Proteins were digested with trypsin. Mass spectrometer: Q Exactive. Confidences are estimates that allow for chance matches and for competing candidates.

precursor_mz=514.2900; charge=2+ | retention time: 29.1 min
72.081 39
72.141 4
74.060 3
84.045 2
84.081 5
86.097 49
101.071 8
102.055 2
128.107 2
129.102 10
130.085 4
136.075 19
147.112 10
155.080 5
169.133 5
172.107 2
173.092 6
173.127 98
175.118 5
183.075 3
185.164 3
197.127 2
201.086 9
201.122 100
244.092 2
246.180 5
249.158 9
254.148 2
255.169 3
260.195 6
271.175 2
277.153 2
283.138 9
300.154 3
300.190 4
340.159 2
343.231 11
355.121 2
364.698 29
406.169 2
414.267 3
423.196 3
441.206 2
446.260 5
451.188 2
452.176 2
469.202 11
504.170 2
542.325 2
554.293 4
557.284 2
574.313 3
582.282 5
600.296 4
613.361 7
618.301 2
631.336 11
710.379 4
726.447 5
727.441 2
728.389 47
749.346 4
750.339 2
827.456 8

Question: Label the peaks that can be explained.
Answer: {"Imm-V": 72.081, "a1": 74.060, "Imm-E-H2O": 84.045, "Imm-K-NH3": 84.081, "Imm-L/I": 86.097, "Imm-Q": 101.071, "Imm-E": 102.055, "y1-H2O": 129.102, "y1-NH3": 130.085, "y1": 147.112, "int(PG)": 155.080, "int(VP-CO)": 169.133, "a2": 173.127, "int(VP)": 197.127, "b2": 201.122, "int(VPG)": 254.148, "y2": 260.195, "int(PGQ)": 283.138, "int(GEL)": 300.154, "b3": 300.190, "int(PGQG)": 340.159, "y7^2+": 364.698, "y4": 446.260, "int(PGQGE)": 469.202, "y5-NH3": 557.284, "y5": 574.313, "int(PGQGEL)": 582.282, "y6": 631.336, "y7-H2O": 710.379, "y7": 728.389, "y8": 827.456}

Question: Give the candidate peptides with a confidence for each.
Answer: TVVPGQGELK (prob. 99%)